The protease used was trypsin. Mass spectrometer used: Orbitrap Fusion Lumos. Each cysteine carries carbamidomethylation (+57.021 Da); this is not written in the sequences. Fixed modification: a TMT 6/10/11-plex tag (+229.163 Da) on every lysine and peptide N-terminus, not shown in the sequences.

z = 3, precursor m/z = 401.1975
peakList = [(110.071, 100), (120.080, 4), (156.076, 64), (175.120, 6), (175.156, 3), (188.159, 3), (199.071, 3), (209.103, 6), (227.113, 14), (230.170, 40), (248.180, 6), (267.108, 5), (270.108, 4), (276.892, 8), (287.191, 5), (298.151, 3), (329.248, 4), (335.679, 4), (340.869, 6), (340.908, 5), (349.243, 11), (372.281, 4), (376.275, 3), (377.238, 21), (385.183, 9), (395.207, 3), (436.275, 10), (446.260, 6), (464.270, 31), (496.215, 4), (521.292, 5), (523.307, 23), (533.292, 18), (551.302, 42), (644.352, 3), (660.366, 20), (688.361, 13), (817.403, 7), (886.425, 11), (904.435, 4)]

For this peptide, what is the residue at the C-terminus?
H, that is, histidine.

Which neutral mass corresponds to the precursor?
In daltons, 1200.571, from (m/z − 1.00728) × 3.

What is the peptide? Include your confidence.
1. FSSHESAAH, 99%

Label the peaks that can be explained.
110.071 H immonium; 156.076 y1; 551.302 b3; 230.170 tag ion; 464.270 b2; 523.307 a3; 377.238 b1; 660.366 a4; 533.292 b3-H2O; 227.113 y2; 688.361 b4; 349.243 a1; 886.425 b6-H2O; 436.275 a2; 385.183 y4; 817.403 b5; 209.103 y2-H2O; 446.260 b2-H2O; 267.108 HE internal; 120.080 F immonium; 904.435 b6; 335.679 b4-H2O++; 496.215 y5-H2O; 298.151 y3

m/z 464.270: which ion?
The m/z 464.270 peak is b2, meaning the first 2 residues (FS), charge 1+.

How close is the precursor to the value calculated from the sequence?
The calculated m/z is 401.1982, so the error is -1.6 ppm.

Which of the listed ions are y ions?
y1, y2, y3 and y4.